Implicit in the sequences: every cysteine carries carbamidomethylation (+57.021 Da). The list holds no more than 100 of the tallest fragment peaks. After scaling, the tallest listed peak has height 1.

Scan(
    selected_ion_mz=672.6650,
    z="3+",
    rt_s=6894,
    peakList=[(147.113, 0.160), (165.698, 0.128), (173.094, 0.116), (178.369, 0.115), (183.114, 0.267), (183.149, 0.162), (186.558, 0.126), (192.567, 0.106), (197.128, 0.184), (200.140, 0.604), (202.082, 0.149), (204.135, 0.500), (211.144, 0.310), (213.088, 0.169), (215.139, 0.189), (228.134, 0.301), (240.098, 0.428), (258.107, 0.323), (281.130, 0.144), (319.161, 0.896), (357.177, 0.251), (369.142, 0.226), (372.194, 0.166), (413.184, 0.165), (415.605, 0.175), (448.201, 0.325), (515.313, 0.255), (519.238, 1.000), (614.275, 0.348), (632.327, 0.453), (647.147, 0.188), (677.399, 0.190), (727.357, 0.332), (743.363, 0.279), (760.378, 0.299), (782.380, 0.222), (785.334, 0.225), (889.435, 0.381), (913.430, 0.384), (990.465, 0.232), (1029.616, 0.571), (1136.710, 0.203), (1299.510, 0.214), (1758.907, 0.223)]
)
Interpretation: NLEQEIADLTEQIAEN[Deamidated]GK
How sure: 0.99
Protein: Myosin-3 (Myh3, P13541)
Location: 1505-1522
Protein's organism: Mus musculus
Residues the ladder does not order: N1-L2, Q4-E5, A7-D8
Matched peaks: 519.238 y5, 319.161 y3, 200.140 a2, 204.135 y2, 632.327 y6, 240.098 int(EQ-H2O), 913.430 b8, 889.435 y8, 614.275 b5, 727.357 b6, 448.201 y4, 258.107 int(EQ), 228.134 b2, 760.378 y7, 743.363 y7-NH3, 357.177 b3, 990.465 y9, 215.139 int(LT), 197.128 int(LT-H2O), 147.113 y1

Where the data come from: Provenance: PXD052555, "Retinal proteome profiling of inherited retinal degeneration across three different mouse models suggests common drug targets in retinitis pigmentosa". Species: Mus musculus. Recorded for this sample: material: retina; genotype: Pde6b rd10 homozygous; health: retinitis pigmentosa model; time: postnatal day 38; setting: dark rearing to postnatal day 28, then cyclic light rearing for 9 days; sex: female. Digestion of the proteins employed trypsin. Mass spectrometer Q Exactive, fragmentation HCD.